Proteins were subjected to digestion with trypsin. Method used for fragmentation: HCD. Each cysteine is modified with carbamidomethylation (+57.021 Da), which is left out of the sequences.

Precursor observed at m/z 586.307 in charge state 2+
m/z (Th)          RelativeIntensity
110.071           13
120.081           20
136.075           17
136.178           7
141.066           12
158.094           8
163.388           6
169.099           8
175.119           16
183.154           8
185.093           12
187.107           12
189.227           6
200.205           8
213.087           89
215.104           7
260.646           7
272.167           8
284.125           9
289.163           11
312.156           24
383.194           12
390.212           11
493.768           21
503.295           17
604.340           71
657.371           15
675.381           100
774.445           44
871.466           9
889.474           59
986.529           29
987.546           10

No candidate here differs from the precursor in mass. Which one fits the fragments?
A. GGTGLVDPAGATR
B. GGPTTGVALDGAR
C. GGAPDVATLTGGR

The peptide is GGAPDVATLTGGR (C). Counting the matched b and y ions gives 1 for A, 1 for B and 10 for C.

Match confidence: 99%
What each peak is: 675.381 [y7], 213.087 [internal PD], 604.340 [y6], 889.474 [y9], 774.445 [y8], 986.529 [y10], 312.156 [internal PDV], 493.768 [y10++], 503.295 [y5], 175.119 [y1], 657.371 [y7-H2O], 185.093 [internal PD-CO], 187.107 [internal DV-CO], 383.194 [internal APDV], 390.212 [y4], 289.163 [y3], 284.125 [internal APD], 871.466 [y9-H2O], 158.094 [a3], 169.099 [internal AP], 215.104 [internal DV]